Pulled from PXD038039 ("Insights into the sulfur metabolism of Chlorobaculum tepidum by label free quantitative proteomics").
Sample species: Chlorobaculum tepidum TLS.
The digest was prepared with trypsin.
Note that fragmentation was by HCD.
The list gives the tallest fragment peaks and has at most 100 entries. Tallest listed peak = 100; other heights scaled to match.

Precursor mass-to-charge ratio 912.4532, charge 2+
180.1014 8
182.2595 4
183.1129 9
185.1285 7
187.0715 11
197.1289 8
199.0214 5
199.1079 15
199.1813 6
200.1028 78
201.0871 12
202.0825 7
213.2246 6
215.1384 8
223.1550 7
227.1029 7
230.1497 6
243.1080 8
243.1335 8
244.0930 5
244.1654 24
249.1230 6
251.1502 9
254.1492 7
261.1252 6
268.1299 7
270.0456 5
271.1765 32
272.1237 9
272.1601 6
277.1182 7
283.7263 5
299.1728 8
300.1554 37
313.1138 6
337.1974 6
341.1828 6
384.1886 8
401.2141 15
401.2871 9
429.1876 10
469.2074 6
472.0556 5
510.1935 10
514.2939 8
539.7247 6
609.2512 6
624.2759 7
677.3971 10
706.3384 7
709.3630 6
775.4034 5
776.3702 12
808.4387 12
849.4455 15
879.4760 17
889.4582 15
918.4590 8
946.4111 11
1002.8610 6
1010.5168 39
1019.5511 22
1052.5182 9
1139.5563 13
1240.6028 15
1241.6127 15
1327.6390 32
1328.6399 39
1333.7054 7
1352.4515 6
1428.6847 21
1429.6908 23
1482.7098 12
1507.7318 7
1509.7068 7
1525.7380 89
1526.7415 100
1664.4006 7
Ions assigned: 401.2871 y3 +LLR, 677.3971 y5 +FE, 808.4387 y6 +M, 879.4760 y7 +A, 1010.5168 y8 +M, 1139.5563 y9 +E, 1240.6028 y10 +T, 1327.6390 y11 +S, 1428.6847 y12 +T, 1525.7380 y13 +P, 200.1028 b3 +AGA, 299.1728 b4 +V, 271.1765 y2-NH3, 706.3384 y12-NH3++, 1507.7318 y13-H2O, 1241.6127 y10 isotope, 1328.6399 y11 isotope, 1429.6908 y12 isotope, 1526.7415 y13 isotope
Peptide: AGAVPTSTEMAMFELLR, 99%
PTMs: none | Mass error: -2.1 ppm | Intensity explained: 52% | Cleavages seen: 11 of 16 | Protein: Hydrolase, isochorismatase family (CT1677, Q8KBV5) | Location: 148-164
Looks chimeric with: LM(+15.99)TTNDILIGGEESGGIGITSFLPER (3+), giving 261.1252 b2, 401.2141 y3, 849.4455 y7, 918.4590 b8, 1019.5511 y9, 1333.7054 y13